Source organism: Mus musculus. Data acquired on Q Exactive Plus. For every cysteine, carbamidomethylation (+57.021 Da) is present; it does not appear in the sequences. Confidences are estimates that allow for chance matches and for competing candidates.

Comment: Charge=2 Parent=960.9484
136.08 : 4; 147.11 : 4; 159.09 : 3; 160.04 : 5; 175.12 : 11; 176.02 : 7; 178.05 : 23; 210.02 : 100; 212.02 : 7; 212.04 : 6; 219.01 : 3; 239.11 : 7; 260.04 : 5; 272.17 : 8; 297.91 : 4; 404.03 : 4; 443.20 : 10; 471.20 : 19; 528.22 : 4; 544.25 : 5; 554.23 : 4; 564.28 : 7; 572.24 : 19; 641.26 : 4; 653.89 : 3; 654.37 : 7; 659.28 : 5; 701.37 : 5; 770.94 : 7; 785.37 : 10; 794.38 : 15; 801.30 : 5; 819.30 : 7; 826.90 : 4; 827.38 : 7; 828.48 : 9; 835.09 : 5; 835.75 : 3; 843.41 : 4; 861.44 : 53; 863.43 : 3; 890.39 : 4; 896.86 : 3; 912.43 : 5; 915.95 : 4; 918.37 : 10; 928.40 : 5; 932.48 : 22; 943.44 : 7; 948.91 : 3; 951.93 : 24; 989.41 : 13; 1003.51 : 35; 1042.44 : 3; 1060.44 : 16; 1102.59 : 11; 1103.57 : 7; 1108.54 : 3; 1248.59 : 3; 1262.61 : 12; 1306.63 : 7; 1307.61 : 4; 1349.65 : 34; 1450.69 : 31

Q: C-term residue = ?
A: That is arginine (R).

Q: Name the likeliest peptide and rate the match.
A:
- DAFHTSCVAAPSISQSSR (near certain, 99%)

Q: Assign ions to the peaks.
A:
* 175.12 = y1
* 239.11 = int. HT
* 443.20 = a4
* 471.20 = b4
* 544.25 = a5
* 554.23 = b5-H2O
* 564.28 = y5
* 572.24 = b5
* 641.26 = b6-H2O
* 659.28 = b6
* 785.37 = y15-H2O 2+
* 794.38 = y15 2+
* 801.30 = b7-H2O
* 819.30 = b7
* 861.44 = y8
* 890.39 = a8
* 918.37 = b8
* 932.48 = y9
* 951.93 = precursor-H2O 2+
* 989.41 = b9
* 1003.51 = y10
* 1042.44 = b10-H2O
* 1060.44 = b10
* 1102.59 = y11
* 1103.57 = y11 M+1
* 1262.61 = y12
* 1349.65 = y13
* 1450.69 = y14

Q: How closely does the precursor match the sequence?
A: The mass error is +1.4 ppm, as the calculated m/z is 960.9471.

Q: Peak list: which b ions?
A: b4, b5, b6, b7, b8, b9 and b10.

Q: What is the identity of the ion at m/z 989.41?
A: m/z 989.41 is identified as b9, representing the first 9 residues (DAFHTSCVA), charge 1+.

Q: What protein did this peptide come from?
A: Lysine-specific demethylase 5B (Kdm5b, Q80Y84), residues 1197 to 1214.